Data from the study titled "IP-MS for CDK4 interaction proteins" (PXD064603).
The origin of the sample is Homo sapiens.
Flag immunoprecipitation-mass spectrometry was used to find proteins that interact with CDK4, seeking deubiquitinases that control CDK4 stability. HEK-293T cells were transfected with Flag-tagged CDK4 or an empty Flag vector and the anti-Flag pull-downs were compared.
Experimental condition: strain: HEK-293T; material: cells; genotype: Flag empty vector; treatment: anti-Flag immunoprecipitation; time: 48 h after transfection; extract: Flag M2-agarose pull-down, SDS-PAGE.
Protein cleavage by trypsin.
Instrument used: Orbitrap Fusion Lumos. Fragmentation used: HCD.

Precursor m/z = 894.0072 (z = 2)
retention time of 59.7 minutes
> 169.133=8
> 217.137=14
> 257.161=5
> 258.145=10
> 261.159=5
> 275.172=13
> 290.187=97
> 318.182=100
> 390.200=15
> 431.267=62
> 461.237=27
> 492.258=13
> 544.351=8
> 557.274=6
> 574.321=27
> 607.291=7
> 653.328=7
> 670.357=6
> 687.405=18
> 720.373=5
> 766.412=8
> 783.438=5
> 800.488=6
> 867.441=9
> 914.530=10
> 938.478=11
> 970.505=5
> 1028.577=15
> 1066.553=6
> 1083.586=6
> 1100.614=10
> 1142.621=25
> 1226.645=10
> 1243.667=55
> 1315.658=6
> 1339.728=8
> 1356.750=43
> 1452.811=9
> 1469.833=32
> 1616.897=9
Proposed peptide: (cam)-IFLLTNNNLLLADQK, probability 0.75; else something else, probability 0.25
Precursor neutral mass: 1786.000 Da
Assigned peaks:
257.161 → y2-H2O
258.145 → y2-NH3
261.159 → int FL
275.172 → y2
290.187 → a2
318.182 → b2
390.200 → y3
431.267 → b3
461.237 → y4
544.351 → b4
574.321 → y5
687.405 → y6
800.488 → y7
914.530 → y8
970.505 → b8-NH3
1028.577 → y9
1083.586 → b9-NH3
1100.614 → b9
1142.621 → y10
1226.645 → y11-NH3
1243.667 → y11
1339.728 → y12-NH3
1356.750 → y12
1452.811 → y13-NH3
1469.833 → y13
1616.897 → y14